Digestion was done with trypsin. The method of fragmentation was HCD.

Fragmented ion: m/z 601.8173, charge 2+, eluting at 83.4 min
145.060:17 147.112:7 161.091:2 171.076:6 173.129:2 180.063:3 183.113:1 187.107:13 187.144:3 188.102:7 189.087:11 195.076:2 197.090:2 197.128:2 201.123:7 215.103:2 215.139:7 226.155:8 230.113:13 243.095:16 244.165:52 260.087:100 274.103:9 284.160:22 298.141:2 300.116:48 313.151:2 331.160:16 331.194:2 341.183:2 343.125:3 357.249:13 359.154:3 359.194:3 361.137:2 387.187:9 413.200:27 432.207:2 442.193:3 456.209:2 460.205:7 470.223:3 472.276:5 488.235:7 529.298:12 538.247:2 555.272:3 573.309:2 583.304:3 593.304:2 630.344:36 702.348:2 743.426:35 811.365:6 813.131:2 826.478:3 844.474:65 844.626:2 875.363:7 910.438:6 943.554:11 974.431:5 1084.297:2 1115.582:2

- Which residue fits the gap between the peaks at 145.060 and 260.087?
  The difference is 115.027, which corresponds to aspartate (D), residue mass 115.027.

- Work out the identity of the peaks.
  y1 +K = 147.112; y2 +P = 244.165; y3 +L = 357.249; y4 +D = 472.276; y5 +G = 529.298; y6 +T = 630.344; y7 +L = 743.426; y8 +T = 844.474; y9 +V = 943.554; y11 +GD = 1115.582; b2 +SG = 145.060; b3 +D = 260.087; b4 +V = 359.154; b5 +T = 460.205; y2-H2O = 226.155; b5-H2O = 442.193; b6-H2O = 555.272; a4 = 331.160; a5 = 432.207; p-NH3(2+) = 593.304; int. VT-CO = 173.129; int. VT-H2O = 183.113; int. DV-CO = 187.107; int. TL-CO = 187.144; int. TL-H2O = 197.128; int. VT = 201.123; int. DV = 215.103; int. TL = 215.139; int. TGD = 274.103; int. LTGD = 387.187

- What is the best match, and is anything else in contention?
  SGDVTLTGDLPK, probability 0.99

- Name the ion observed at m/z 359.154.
  Ion b4 is the peak at m/z 359.154: the first 4 residues (SGDV), charge 1+.